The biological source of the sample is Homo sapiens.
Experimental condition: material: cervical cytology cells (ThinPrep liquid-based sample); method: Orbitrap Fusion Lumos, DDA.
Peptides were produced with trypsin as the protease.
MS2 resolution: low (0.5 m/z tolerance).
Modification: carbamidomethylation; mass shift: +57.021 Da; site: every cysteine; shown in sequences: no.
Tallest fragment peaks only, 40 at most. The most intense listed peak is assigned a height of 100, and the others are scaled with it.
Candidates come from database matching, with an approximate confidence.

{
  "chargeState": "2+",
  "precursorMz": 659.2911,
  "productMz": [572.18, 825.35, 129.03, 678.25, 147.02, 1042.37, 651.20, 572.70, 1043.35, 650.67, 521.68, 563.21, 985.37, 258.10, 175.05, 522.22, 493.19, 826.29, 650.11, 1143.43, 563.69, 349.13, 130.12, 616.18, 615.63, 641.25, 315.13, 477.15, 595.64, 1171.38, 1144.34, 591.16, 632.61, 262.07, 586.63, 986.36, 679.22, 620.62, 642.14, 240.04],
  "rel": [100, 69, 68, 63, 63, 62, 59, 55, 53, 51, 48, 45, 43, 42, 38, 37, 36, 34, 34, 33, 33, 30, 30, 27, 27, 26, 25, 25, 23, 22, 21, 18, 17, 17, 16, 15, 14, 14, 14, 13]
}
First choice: SSTGCFSNKSDK [0.99]
PTMs: only the fixed ones; Molecular formula: C52H84N16O22S; Precursor error: +0.7 ppm; Backbone bonds with an ion: 11 of 11; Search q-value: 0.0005; Observed mass: 1316.568 Da
Explained peaks:
ion	m/z
y2+	262.07
y3+	349.13
y4+	477.15
y5+	591.16
y6+	678.25
y7+	825.35
y8+	985.37
y9+	1042.37
y9++	521.68
y10+	1143.43
y10++	572.18
y11++	616.18
b2+	175.05
b11+	1171.38
b11++	586.63
y1-H2O+	129.03
b3-H2O+	258.10
b4-H2O+	315.13
y1+ or a2+	147.02
b5+ or y8++	493.19
p-H2O++	650.11
p-NH3++	651.20
y6+ iso1	679.22
y7+ iso1	826.29
y8+ iso1	986.36
y10+ iso1	1144.34